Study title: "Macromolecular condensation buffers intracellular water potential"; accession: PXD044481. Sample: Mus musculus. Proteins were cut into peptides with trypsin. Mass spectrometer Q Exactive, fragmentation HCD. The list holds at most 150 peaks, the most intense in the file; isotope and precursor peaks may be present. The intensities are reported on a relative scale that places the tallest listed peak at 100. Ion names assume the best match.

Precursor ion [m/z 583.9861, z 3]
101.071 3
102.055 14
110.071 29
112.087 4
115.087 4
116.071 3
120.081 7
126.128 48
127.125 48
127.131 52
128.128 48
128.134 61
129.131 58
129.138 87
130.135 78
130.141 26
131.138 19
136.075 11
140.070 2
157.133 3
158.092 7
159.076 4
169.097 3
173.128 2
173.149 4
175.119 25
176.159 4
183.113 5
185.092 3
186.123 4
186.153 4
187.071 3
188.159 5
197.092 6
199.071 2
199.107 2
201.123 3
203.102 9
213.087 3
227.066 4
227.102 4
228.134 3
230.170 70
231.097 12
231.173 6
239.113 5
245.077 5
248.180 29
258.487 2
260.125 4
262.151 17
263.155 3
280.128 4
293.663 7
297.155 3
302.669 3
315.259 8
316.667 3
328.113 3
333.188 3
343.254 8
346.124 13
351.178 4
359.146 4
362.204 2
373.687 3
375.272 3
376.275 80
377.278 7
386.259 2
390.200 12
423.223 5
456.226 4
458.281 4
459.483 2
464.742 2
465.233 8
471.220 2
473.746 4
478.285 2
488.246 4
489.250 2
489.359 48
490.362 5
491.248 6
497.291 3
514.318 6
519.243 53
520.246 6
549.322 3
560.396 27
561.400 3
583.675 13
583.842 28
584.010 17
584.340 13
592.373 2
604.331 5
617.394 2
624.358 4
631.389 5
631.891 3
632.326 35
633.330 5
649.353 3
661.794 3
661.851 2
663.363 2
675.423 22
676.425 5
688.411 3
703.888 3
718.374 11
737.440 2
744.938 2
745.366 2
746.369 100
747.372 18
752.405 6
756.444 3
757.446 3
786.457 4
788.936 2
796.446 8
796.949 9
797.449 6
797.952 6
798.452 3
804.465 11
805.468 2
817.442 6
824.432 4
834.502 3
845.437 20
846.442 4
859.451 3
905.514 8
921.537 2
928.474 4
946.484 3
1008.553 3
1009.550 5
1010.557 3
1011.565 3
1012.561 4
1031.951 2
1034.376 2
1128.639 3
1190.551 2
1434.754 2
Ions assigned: 376.275 y1, 489.359 y2, 560.396 y3, 675.423 y4, 804.465 y5, 905.514 y6, 390.200 b1, 519.243 b2, 632.326 b3, 746.369 b4, 845.437 b5, 946.484 b6, 1190.551 b8, 786.457 y5-H2O, 928.474 b6-H2O, 362.204 a1, 491.248 a2, 604.331 a3, 718.374 a4, 817.442 a5, 159.076 DA-CO internal, 173.128 VT-CO internal, 183.113 VT-H2O internal, 187.071 DA internal, 201.123 VT internal, 203.102 TE-CO internal, 213.087 TE-H2O internal, 227.066 ED-H2O internal, 228.134 LN internal, 231.097 TE internal, 245.077 ED internal, 328.113 TED-H2O internal, 346.124 TED internal, 102.055 imm E, 230.170 cleaved tag, 126.128 reporter ion, 127.125 reporter ion, 127.131 reporter ion, 128.128 reporter ion, 128.134 reporter ion, 129.131 reporter ion, 129.138 reporter ion, 130.135 reporter ion, 130.141 reporter ion, 131.138 reporter ion, 231.173 cleaved tag isotope, 377.278 y1 isotope, 490.362 y2 isotope, 520.246 b2 isotope, 561.400 y3 isotope, 633.330 b3 isotope, 676.425 y4 isotope, 747.372 b4 isotope, 805.468 y5 isotope, 846.442 b5 isotope
Peptide matches:
* (tmt)-C(cam)ELNVTEDALK(tmt)	0.99
PTMs: a TMT 6/10/11-plex tag on the N-terminus, carbamidomethylation on C1 and a TMT 6/10/11-plex tag on K11; Precursor error: -1.1 ppm; Bonds covered: 10 of 10; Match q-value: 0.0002; Protein: ATP-dependent clpX-like chaperone, mitochondrial (Clpx, Q9JHS4); Taxon: Mus musculus; Order not shown by the fragments: none